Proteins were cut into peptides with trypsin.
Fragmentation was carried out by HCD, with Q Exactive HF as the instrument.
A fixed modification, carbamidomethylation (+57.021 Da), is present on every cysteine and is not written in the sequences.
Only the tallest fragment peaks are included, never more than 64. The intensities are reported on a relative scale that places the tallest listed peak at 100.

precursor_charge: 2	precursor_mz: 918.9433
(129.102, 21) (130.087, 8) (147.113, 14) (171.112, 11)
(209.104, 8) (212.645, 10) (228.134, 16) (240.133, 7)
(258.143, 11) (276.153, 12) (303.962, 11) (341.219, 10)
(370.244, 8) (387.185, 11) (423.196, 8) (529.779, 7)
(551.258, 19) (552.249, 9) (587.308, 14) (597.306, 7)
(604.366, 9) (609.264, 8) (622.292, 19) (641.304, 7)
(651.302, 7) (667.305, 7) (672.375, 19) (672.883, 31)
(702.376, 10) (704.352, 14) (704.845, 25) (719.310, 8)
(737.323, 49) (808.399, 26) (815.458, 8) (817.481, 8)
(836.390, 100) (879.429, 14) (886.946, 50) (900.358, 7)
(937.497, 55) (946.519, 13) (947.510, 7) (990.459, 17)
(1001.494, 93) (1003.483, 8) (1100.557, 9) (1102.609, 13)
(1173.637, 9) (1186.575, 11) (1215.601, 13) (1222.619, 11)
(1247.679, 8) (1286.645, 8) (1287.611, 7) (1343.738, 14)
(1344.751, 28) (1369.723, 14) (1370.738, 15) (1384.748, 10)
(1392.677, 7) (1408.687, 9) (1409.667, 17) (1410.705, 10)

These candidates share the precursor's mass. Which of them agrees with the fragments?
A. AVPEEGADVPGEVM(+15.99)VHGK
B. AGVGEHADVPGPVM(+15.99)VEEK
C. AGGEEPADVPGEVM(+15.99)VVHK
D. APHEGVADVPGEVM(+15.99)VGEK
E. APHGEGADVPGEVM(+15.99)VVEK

Answer: B (AGVGEHADVPGPVM(+15.99)VEEK). Matched ions (b and y): 3 for A, 15 for B, 1 for C, 2 for D and 2 for E.

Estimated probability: 99%
Annotation:
y1: 147.113
y2: 276.153
y5: 651.302
y9: 1001.494
y10: 1100.557
y11: 1215.601
y12: 1286.645
b3: 228.134
b6: 551.258
b7: 622.292
b8: 737.323
b9: 836.390
b11: 990.459
b13: 1186.575
b14²⁺: 667.305
y1-H2O: 129.102
y1-NH3: 130.087
y2-H2O: 258.143
y3-H2O: 387.185
y9-CH4SO: 937.497
b8-H2O: 719.310
p-CH4SO²⁺: 886.946
internal HA: 209.104
internal VGEH: 423.196
internal PGPVM(+15.99)V: 597.306